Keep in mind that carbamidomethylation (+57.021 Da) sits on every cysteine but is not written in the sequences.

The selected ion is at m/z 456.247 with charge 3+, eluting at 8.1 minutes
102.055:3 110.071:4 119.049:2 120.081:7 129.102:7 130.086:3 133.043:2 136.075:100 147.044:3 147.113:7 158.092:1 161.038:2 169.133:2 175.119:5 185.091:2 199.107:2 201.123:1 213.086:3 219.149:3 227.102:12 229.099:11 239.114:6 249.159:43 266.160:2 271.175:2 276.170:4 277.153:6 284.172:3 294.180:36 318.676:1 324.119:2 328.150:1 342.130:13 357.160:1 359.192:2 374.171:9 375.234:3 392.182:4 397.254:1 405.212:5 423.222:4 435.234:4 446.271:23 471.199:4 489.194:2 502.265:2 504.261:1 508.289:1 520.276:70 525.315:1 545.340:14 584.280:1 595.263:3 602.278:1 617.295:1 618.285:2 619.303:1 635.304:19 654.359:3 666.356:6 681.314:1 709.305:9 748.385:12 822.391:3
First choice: THPVCNLVASLR
ID confidence: probable, 90%
Other contenders: none
PTMs: only the fixed ones
Chemical formula: C58H99N19O17S
Calculated mass: 1365.7187 Da
Matched intensity: 16%
Bond coverage: 8 of 11
Measured neutral mass: 1365.719 Da
Residues the ladder does not order: T1-H2, P3-V4, S10-L11
Peak assignments:
- 110.071: imm H
- 133.043: imm C(cam)
- 158.092: y1-17
- 175.119: y1
- 239.114: b2
- 271.175: y2-17
- 375.234: y3
- 435.234: b4
- 446.271: y4
- 545.340: y5
- 595.263: b5
- 681.314: a6
- 709.305: b6
- 822.391: b7

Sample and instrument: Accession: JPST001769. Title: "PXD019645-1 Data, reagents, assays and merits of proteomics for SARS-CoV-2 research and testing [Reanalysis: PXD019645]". Protein cleavage by trypsin. Spectrometer: Orbitrap Fusion Lumos.